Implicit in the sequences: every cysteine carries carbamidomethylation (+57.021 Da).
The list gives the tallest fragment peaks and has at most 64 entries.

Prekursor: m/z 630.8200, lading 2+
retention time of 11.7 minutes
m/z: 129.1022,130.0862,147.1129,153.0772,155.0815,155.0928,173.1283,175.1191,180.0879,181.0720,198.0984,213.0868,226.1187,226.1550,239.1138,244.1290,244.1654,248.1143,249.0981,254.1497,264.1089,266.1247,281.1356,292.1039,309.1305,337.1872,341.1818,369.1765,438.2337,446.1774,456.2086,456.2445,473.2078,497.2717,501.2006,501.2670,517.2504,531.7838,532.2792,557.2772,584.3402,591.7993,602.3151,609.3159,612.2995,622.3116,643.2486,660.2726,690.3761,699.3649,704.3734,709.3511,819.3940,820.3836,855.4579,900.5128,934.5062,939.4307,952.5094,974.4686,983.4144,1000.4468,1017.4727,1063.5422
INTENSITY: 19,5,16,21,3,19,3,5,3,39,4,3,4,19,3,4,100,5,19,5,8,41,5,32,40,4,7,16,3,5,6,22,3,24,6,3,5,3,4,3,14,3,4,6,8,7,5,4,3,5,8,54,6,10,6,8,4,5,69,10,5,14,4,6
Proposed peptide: (carb)-HQPGVDKPDPK 0.99
Mods: carbamylation on the N-terminus | Bond coverage: 8 of 10 | Organism: Homo sapiens | Measured neutral mass: 1259.625 Da | Order not fixed by the main ion series: G4-V5, P8-D9
Fragment assignments:
m/z 147.11: y1
m/z 244.17: y2
m/z 456.24: y4
m/z 584.34: y5
m/z 699.36: y6
m/z 855.46: y8
m/z 952.51: y9
m/z 181.07: b1
m/z 309.13: b2
m/z 1017.47: b9
m/z 129.10: y1-H2O
m/z 130.09: y1-NH3
m/z 226.16: y2-H2O
m/z 341.18: y3-H2O
m/z 438.23: y4-H2O
m/z 934.51: y9-H2O
m/z 1063.54: y10-NH3
m/z 531.78: y10-H2O²⁺
m/z 532.28: y10-NH3²⁺
m/z 292.10: b2-NH3
m/z 446.18: b4-NH3
m/z 660.27: b6-NH3
m/z 1000.45: b9-NH3
m/z 153.08: a1
m/z 281.14: a2
m/z 622.31: precursor-NH3²⁺
m/z 155.08: int(PG)
m/z 213.09: int(PD)
m/z 226.12: int(QP)
m/z 244.13: int(DK)
m/z 254.15: int(PGV)
m/z 369.18: int(PGVD)
m/z 456.21: int(DKPD)
m/z 497.27: int(PGVDK)

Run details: The sample was taken from Homo sapiens. Digestion: trypsin. Acquired with HCD fragmentation.